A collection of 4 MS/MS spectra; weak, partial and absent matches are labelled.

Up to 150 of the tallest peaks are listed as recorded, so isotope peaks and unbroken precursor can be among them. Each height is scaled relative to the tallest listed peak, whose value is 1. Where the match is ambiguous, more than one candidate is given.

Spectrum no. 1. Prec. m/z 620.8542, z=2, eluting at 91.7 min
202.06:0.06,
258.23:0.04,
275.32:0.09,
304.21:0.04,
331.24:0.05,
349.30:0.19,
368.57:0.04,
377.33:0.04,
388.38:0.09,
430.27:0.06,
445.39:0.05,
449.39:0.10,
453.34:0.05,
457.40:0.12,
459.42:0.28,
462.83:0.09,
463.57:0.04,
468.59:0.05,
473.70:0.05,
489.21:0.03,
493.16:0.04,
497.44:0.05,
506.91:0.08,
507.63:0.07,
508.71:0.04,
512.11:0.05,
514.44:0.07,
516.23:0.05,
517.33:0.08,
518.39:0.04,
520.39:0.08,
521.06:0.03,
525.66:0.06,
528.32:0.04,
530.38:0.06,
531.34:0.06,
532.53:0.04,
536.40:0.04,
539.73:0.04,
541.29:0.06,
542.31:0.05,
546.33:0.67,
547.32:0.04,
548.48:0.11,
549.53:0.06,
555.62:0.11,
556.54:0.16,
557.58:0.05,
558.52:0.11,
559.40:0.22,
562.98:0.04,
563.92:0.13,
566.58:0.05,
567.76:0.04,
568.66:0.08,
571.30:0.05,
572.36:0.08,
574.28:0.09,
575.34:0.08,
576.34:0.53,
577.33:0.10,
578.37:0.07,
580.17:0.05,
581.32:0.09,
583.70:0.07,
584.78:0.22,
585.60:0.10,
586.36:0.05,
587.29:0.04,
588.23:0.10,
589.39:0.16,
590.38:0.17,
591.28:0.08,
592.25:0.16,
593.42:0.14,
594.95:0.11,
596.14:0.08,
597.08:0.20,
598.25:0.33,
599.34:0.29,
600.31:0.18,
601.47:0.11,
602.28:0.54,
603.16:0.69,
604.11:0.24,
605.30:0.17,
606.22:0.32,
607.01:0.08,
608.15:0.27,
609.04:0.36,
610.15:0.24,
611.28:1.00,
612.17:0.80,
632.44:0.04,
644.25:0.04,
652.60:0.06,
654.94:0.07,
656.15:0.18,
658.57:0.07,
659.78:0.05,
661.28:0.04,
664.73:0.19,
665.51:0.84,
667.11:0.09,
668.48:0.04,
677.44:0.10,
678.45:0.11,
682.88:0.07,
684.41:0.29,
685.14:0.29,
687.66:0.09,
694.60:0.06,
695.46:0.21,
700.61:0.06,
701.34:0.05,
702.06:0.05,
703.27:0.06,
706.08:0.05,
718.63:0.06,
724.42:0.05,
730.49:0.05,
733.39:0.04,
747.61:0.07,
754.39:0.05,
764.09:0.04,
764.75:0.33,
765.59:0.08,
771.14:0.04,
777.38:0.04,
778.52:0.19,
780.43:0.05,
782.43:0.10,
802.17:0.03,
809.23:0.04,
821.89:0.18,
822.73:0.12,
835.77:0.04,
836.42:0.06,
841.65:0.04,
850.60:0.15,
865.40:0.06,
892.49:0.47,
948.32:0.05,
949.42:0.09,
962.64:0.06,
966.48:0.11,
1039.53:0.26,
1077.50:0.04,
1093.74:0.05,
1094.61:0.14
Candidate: NSFNILSAIQK(+6)
Match probability: 95%
Chemical formula: C49[13C]6H91N15O17 | Monoisotopic mass: 1239.6919 Da | Share of listed intensity explained: 14% | Bond coverage: 5 of 10
Explained peaks: y6 = 665.51, y7 = 778.52, y8 = 892.49, y9 = 1039.53, y10²⁺ = 563.92, b2 = 202.06, b3 = 349.30, b5 = 576.34, b5 M+1 = 577.33

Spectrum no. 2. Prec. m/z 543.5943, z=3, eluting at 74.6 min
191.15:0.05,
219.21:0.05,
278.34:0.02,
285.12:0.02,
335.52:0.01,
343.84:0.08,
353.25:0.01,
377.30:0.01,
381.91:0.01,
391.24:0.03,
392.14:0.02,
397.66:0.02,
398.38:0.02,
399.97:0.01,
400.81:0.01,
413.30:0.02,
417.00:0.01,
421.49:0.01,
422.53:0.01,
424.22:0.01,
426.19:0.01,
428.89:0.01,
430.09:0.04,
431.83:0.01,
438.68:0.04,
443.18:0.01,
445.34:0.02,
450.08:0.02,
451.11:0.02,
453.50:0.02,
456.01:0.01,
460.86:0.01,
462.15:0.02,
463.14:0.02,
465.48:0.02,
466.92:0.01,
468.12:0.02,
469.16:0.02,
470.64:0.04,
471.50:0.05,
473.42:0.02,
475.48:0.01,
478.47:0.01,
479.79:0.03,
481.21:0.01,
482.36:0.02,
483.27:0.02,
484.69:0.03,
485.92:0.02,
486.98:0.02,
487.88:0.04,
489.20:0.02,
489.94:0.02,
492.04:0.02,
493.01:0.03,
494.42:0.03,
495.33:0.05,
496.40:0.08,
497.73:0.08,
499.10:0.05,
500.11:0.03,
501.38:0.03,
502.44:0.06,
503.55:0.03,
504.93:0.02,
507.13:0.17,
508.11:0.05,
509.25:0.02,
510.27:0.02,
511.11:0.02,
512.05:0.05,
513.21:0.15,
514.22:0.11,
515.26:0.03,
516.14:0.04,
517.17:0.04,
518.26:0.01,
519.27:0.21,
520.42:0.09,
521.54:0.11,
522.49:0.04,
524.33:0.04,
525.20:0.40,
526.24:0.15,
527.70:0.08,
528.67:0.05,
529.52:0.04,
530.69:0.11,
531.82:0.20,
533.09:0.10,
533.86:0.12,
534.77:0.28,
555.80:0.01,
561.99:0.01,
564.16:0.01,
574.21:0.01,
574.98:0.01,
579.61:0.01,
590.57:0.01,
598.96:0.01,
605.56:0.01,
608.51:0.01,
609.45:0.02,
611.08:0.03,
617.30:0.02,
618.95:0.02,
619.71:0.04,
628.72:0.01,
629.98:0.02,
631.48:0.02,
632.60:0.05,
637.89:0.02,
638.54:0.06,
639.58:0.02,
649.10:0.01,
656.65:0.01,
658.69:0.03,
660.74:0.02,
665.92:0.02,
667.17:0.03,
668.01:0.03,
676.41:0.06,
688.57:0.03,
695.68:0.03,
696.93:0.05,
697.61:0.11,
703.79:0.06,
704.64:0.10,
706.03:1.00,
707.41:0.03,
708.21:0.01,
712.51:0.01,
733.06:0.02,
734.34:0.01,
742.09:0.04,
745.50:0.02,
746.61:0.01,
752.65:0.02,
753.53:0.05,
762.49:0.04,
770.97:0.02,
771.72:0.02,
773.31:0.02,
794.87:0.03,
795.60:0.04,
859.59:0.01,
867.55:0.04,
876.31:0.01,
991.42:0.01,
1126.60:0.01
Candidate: SMFHQMNDLQIMK(+6)
Match probability: 99%
Chemical formula: C63[13C]6H111N19O20S3 | Monoisotopic mass: 1627.7616 Da | Share of listed intensity explained: 27% | Bond coverage: 5 of 12
Explained peaks: y4 = 525.20, y5 = 638.54, y6 = 753.53, y7 = 867.55, y11²⁺ = 706.03, b2 = 219.21, b8²⁺ = 496.40, a2 = 191.15, y4 M+1 = 526.24, y5 M+1 = 639.58

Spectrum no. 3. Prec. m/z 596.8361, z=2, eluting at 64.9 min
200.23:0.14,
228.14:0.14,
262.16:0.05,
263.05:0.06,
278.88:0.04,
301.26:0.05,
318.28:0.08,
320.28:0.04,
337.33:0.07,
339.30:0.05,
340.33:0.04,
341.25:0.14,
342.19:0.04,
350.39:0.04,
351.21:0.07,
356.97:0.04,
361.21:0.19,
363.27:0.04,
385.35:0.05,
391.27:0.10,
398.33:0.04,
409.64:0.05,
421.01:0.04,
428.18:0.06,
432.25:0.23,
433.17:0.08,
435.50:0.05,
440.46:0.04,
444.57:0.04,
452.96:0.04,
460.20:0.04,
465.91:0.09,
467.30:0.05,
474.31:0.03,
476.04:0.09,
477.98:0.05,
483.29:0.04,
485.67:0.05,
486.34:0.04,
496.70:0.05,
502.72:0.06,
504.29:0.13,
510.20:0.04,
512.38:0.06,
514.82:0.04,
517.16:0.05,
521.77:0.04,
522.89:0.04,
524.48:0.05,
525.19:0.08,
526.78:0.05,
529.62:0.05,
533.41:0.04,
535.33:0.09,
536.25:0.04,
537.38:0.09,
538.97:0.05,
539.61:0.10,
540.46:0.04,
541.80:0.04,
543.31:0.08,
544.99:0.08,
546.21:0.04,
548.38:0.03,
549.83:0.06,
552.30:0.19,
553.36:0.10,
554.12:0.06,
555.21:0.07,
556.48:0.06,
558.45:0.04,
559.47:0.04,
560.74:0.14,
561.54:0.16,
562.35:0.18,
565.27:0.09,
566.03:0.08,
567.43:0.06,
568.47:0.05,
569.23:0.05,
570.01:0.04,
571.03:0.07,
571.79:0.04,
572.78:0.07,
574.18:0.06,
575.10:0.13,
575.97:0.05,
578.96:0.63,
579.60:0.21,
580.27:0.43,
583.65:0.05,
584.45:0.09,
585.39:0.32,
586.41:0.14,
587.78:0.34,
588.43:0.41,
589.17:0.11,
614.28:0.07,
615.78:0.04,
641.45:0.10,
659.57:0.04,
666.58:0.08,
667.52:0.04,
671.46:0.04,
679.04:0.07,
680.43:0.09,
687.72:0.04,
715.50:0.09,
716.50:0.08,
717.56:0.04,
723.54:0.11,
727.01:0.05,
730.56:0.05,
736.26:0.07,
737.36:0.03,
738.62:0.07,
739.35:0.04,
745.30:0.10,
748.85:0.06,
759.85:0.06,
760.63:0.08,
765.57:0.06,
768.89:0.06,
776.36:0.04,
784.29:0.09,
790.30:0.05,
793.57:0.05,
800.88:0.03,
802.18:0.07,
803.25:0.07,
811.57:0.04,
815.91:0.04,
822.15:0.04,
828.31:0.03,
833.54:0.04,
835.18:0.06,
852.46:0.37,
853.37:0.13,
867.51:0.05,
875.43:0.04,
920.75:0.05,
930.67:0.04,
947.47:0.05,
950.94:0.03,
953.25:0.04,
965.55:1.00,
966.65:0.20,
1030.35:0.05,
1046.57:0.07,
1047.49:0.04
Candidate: INISENLLDR(+6)
Match probability: 95%
Chemical formula: C44[13C]6H87N15O18 | Monoisotopic mass: 1191.6555 Da | Share of listed intensity explained: 21% | Bond coverage: 4 of 9
Explained peaks: y7 = 852.46, y8 = 965.55, b2 = 228.14, b3 = 341.25, b4 = 428.18, b7 = 784.29, y3-H2O = 391.27, y4-H2O = 504.29, a2 = 200.23, parent-H2O²⁺ = 587.78, y7 M+1 = 853.37, y8 M+1 = 966.65

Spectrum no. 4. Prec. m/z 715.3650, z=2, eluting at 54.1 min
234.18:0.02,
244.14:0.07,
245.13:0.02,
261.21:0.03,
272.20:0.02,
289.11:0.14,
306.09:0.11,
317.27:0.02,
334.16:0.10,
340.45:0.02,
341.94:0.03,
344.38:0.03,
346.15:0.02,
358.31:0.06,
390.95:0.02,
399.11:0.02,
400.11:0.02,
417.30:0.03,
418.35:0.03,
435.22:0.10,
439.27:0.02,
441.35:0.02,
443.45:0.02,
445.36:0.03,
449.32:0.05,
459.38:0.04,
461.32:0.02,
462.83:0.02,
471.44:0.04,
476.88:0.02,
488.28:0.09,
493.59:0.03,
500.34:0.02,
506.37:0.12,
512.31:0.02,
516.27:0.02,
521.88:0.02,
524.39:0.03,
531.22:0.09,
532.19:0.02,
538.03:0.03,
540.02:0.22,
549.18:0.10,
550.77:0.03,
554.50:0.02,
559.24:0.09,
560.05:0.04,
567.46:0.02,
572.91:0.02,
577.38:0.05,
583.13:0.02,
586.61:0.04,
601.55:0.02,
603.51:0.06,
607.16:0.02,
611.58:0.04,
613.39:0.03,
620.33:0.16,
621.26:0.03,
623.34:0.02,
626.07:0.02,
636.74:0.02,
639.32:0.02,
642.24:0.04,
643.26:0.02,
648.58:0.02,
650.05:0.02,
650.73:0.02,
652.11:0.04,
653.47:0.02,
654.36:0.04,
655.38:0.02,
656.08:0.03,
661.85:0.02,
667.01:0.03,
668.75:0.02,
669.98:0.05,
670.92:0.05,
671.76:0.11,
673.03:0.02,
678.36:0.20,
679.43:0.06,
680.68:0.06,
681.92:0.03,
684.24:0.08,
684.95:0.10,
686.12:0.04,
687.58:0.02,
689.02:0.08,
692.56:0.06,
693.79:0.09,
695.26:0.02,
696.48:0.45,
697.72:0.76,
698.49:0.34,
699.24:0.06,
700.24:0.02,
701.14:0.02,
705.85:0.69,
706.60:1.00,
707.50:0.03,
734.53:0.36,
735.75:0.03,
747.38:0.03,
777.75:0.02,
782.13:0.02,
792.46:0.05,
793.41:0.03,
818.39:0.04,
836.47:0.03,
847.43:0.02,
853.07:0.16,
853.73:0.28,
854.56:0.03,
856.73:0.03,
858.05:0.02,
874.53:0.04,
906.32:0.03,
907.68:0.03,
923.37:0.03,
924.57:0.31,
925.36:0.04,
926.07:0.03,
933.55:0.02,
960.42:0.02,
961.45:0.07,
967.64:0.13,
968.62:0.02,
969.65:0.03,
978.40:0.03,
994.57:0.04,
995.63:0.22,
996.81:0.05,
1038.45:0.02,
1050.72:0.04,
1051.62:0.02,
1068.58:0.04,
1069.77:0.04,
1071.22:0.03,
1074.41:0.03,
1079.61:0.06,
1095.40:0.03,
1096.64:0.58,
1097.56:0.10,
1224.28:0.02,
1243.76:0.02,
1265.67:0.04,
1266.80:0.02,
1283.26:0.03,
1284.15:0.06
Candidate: not identified

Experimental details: The sample was obtained from Saccharomyces cerevisiae. Virgin G1 cells cell-surface biotinylated, one synchronized cycle with stable-isotope amino acid labelling of new proteins; mothers and daughters separated; proteins fractionated (24 fractions) and analysed by LC-MS/MS on LTQ Orbitrap. Enzyme: trypsin. Acquired on LTQ Orbitrap. Fragment m/z values are accurate only to about 0.5.